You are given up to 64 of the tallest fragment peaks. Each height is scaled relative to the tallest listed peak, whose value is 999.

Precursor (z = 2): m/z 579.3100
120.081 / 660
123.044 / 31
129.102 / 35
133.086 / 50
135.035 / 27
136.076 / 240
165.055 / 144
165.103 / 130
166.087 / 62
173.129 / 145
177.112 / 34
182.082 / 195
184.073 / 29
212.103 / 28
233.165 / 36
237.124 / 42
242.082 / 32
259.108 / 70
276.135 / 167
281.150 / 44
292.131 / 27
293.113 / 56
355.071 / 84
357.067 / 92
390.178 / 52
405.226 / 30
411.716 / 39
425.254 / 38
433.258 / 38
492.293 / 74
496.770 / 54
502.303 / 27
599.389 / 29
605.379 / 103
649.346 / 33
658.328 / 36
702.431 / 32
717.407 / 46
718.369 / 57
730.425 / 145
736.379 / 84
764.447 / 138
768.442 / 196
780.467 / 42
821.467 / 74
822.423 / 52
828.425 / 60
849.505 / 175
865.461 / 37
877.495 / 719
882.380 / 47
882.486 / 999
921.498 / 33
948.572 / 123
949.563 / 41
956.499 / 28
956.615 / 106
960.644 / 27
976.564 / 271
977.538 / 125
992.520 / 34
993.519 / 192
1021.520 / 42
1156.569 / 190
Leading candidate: FQNYLRVAF, almost certain
Chemical formula: C56H80N14O13
Theoretical neutral mass: 1156.6029 Da
Explained intensity: 44%
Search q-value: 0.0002
Protein: Ras and Rab interactor 2 (RIN2, Q8WYP3)
Position in protein: 787-795
Precursor neutral mass: 1156.605 Da
Fragment assignments: y7 (882.49) | imm(F) (120.08) | imm(Y) (136.08) | y6 (768.44) | y8-NH3 (993.52) | b2 (276.14) | y5 (605.38) | y4 (492.29) | b2-NH3 (259.11) | y1 (166.09) | b8++ (496.77) | b6 (822.42) | b3 (390.18) | y2 (237.12) | b6++ (411.72) | internal-YLR (433.26) | y7-NH3 (865.46) | b7 (921.50)

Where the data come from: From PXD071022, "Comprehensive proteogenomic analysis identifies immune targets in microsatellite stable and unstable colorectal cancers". Sample origin: Homo sapiens. Sample conditions: material: primary tumor tissue (colon); clinical group: colorectal adenocarcinoma; extract: HLA class I peptides (W6/32 immunoprecipitation). These are peptides measured without any protease digest. What were the spectra measured on? Orbitrap Ascend.